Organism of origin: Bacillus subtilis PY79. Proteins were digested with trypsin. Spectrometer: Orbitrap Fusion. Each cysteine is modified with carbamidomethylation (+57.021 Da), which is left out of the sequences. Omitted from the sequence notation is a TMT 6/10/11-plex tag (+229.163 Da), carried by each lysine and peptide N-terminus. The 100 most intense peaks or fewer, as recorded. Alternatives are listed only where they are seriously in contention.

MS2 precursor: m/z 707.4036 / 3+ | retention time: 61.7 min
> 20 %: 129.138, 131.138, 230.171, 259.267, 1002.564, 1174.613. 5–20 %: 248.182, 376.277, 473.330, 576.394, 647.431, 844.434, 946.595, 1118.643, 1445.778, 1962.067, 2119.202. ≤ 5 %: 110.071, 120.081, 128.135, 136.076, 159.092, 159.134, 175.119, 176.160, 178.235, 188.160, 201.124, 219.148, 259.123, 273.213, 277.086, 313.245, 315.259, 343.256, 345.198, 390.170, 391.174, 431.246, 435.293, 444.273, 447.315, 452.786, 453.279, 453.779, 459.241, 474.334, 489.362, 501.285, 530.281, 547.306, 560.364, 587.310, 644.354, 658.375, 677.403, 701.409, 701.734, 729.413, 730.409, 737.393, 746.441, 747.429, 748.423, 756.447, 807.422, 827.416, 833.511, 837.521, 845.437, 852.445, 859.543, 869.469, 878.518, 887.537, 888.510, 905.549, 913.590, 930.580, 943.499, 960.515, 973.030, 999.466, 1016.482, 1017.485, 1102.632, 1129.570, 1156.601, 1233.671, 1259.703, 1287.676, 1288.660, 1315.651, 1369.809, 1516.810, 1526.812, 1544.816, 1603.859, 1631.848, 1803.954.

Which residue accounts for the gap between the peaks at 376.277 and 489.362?
It works out to 113.085, which fits leucine or isoleucine (L/I) (residue mass 113.084).

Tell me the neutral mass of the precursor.
With 1.00728 as the proton mass, (m/z − 1.00728) × 3 = 2119.189 Da.

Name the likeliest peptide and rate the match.
DNAKDGDLWASIK (confidence 99%)

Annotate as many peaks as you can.
reporter (128.135) | reporter (129.138) | reporter (131.138) | imm(W) (159.092) | tag ion (230.171) | b1 (345.198) | y1 (376.277) | a2 (431.246) | b4++ (444.273) | b2 (459.241) | y2 (489.362) | b3 (530.281) | y3 (576.394) | b8++ (644.354) | y4 (647.431) | int NAKD (658.375) | precursor-H2O+++ (701.409) | precursor-NH3+++ (701.734) | b9++ (737.393) | b11-H2O++ (807.422) | y5 (833.511) | a4 (859.543) | b4 (887.537) | y12++ (888.510) | y6 (946.595) | b5 (1002.564) | y8 (1118.643) | b7-H2O (1156.601) | b7 (1174.613) | y9 (1233.671) | b10-H2O (1526.812) | b10 (1544.816) | a11 (1603.859) | b11 (1631.848)

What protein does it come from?
L-cystine-binding protein TcyA (tcyA, P42199), residues 30 to 42.

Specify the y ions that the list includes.
y1, y2, y3, y4, y5, y6, y8, y9 and y12.

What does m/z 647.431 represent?
The signal at m/z 647.431 is annotated y4: the last 4 residues (ASIK), charge 1+.

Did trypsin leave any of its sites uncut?
1 altogether: after K4.